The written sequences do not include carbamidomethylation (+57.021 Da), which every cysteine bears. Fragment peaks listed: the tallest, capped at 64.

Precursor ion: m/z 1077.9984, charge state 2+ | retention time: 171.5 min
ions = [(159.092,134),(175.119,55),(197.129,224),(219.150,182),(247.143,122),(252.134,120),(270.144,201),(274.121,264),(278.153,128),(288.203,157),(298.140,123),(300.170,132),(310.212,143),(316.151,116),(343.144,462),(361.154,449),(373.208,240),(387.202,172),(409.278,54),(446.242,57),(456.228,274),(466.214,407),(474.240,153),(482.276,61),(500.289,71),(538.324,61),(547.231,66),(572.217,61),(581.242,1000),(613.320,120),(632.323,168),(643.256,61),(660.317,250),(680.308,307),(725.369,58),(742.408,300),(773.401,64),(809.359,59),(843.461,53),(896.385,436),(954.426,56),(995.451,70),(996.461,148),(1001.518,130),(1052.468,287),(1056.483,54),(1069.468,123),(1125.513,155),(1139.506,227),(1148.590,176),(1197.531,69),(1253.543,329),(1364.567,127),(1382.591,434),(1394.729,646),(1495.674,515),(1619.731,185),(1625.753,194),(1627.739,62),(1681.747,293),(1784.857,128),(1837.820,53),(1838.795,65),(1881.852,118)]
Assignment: LCSLWLENSGVSEVN[Deamidated]GMMK (99%)
Modifications: deamidation on N15
Chemical formula: C91H147N23O31S3
Calculated mass: 2153.9795 Da
Precursor mass error: +1.3 ppm
Bond coverage: 15 of 18
Protein match: Serine-protein kinase ATM (ATM, Q13315)
Protein positions: 2487-2505
Stretches of unproven order: L1-C2, G16-M17, M18-K19
Peaks accounted for:
278.153 y2
466.214 y4
581.242 y5
680.308 y6
809.359 y7
896.385 y8
995.451 y9
1052.468 y10
1139.506 y11
1253.543 y12
1382.591 y13
1495.674 y14
1681.747 y15
1881.852 y17
274.121 b2
361.154 b3
474.240 b4
660.317 b5
773.401 b6
1364.567 y13-H2O
343.144 b3-H2O
456.228 b4-H2O
446.242 a4
632.323 a5
298.140 int. VSE-H2O
300.170 int. LW
316.151 int. VSE
387.202 int. SLW
500.289 int. SLWL
547.231 int. CSLW
159.092 immonium W

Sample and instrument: Sampled organism(s): Homo sapiens. Experimental condition: material: peripheral blood mononuclear cell nuclear extract; treatment: none (nuclear proteome); extract: nuclear extract, FASP digest; method: label-free, SAX fractionation; fraction: SAX pH 3. Protease used: trypsin. The technique used to fragment the peptides was HCD.